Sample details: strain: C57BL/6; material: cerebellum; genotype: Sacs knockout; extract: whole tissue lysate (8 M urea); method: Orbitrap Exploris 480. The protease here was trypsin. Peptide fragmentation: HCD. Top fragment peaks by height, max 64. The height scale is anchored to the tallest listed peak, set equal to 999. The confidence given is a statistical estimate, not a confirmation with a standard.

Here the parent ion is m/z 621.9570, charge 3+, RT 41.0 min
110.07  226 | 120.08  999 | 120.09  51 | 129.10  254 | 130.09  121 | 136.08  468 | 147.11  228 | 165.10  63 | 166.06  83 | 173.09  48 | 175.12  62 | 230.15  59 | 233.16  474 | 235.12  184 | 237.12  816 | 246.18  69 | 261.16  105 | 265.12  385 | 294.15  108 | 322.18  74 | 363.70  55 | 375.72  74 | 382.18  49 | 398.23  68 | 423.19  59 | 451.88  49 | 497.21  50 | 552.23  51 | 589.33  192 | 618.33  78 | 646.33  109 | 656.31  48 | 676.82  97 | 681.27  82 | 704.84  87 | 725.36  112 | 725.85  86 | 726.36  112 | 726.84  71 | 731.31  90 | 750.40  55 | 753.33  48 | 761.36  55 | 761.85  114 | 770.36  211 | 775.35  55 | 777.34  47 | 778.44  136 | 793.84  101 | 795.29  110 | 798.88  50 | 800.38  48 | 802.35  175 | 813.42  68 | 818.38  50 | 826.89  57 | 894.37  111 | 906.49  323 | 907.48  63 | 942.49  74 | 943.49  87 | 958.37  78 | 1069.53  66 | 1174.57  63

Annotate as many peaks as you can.
147.11 -> y1 +K, 294.15 -> y2 +M[Oxidation], 423.19 -> y3 +E, 552.23 -> y4 +E, 681.27 -> y5 +E, 958.37 -> y7 +YN, 802.35 -> y12²⁺, 261.16 -> b2 +FI, 906.49 -> b7, 1069.53 -> b8 +Y, 129.10 -> y1-H2O, 130.09 -> y1-NH3, 230.15 -> y2-CH4SO, 793.84 -> y12-NH3²⁺, 777.34 -> b12-NH3²⁺, 233.16 -> a2, 120.08 -> F immonium, 136.08 -> Y immonium

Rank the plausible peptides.
FIVRDFQYNEEEM[Oxidation]K (prob. 0.99)

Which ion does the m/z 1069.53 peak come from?
The ion observed at m/z 1069.53 is b8. It represents the first 8 residues (FIVRDFQY), charge 1+.

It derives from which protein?
V-type proton ATPase subunit C 1 (ATP6V1C1, P21283, Homo sapiens), residues 246 to 259 (shared; other genes: 1).

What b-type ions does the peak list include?
b2, b7 and b8.

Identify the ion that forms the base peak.
m/z 120.08 is due to F immonium, that is, the immonium ion of phenylalanine.